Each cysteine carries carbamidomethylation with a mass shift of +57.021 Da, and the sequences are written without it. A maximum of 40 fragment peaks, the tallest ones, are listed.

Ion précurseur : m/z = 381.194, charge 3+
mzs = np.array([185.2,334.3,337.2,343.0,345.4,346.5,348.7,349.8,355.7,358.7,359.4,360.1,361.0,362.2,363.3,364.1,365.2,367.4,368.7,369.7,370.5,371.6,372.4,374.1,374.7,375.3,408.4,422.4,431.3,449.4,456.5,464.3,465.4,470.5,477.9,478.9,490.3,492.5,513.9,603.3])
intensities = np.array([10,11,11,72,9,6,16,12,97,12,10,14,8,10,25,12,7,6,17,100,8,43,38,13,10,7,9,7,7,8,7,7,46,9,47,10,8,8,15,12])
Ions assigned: 185.2 [a2], 343.0 [y9+++], 345.4 [y3], 358.7 [y6++], 408.4 [y7++], 465.4 [y8++], 513.9 [y9++]
Hits: {"DPNVHSM(+15.99)VVK": "90%"}
Modified residues: oxidation on M7; Formula: C48H80N14O16S; Calculated monoisotopic mass: 1140.5597 Da; Matched intensity: 22%; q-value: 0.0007

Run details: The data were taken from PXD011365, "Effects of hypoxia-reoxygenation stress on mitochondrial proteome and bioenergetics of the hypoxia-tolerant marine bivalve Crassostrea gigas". Origin (species): Magallana gigas. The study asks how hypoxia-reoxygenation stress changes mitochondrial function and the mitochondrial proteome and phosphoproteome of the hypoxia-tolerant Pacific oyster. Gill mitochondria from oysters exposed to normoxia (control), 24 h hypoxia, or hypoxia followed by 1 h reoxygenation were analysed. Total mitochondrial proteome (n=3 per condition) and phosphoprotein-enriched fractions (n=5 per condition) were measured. Sample conditions: material: gill mitochondria; extract: phosphoprotein-enriched mitochondrial proteins. Proteins were proteolysed with trypsin. The fragmentation method was CID. Fragment m/z values are accurate only to about 0.5.